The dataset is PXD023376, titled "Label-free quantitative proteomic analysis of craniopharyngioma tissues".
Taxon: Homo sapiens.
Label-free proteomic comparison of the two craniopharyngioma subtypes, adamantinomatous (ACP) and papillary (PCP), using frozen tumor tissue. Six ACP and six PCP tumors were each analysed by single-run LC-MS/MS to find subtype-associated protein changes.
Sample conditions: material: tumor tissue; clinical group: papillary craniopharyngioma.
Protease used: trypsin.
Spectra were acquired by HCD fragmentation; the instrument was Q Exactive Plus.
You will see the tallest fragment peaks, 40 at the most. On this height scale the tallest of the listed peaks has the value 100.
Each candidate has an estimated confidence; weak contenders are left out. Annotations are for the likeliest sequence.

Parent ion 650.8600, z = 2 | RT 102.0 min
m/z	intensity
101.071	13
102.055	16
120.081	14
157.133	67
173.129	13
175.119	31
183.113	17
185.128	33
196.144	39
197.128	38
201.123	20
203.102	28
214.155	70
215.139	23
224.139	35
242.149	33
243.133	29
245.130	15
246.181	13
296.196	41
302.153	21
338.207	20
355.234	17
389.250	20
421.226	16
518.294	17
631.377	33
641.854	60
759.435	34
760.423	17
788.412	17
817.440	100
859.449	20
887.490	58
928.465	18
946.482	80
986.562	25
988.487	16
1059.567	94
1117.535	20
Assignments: 175.119 is y1; 389.250 is y3; 518.294 is y4; 631.377 is y5; 760.423 is y6; 817.440 is y7; 946.482 is y8; 1059.567 is y9; 242.149 is b2; 355.234 is b3; 928.465 is y8-H2O; 224.139 is b2-H2O; 338.207 is b3-NH3; 101.071 is a1; 214.155 is a2; 641.854 is p-H2O^2; 197.128 is internal-TL-H2O; 215.139 is internal-TL; 243.133 is internal-LE; 102.055 is Imm-E
Shortlist:
* QLLEGELETLR (99%)
Chemical formula: C56H97N15O20; Precursor mass error: +1.5 ppm; From protein: Periplakin (PPL, O60437); Position in protein: 1474-1484; Species: Homo sapiens; Precursor neutral mass: 1299.705 Da; Residues whose order the peaks leave open: Q1-L2, T9-L10